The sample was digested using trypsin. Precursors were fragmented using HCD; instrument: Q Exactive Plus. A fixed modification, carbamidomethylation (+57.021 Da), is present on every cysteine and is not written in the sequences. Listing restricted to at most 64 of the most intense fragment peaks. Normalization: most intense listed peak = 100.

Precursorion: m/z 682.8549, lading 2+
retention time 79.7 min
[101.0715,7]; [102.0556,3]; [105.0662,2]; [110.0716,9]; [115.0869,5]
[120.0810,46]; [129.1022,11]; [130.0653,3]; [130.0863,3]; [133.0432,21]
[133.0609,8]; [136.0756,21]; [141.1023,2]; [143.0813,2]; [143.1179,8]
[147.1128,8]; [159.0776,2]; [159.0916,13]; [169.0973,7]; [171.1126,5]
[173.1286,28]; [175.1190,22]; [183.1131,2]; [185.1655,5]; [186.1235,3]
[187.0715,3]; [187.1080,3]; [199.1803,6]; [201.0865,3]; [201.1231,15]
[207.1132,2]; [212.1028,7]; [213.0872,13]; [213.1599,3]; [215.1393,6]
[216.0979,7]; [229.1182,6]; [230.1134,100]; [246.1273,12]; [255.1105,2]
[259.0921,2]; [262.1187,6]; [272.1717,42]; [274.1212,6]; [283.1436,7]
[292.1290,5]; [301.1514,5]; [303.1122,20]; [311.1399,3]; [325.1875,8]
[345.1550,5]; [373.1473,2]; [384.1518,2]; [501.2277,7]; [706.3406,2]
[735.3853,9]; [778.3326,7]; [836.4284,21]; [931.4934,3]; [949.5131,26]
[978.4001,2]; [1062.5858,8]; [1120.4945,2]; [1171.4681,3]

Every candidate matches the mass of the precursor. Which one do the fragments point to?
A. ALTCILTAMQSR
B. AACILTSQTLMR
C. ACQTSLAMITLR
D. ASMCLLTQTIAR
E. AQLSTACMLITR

Pick B, AACILTSQTLMR.

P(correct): 99%
Labelled peaks: y1 = 175.12, y6 = 735.39, y7 = 836.43, y8 = 949.51, b2 = 143.08, b3 = 303.11, a2 = 115.09, Q immonium = 101.07, C(cam) immonium = 133.04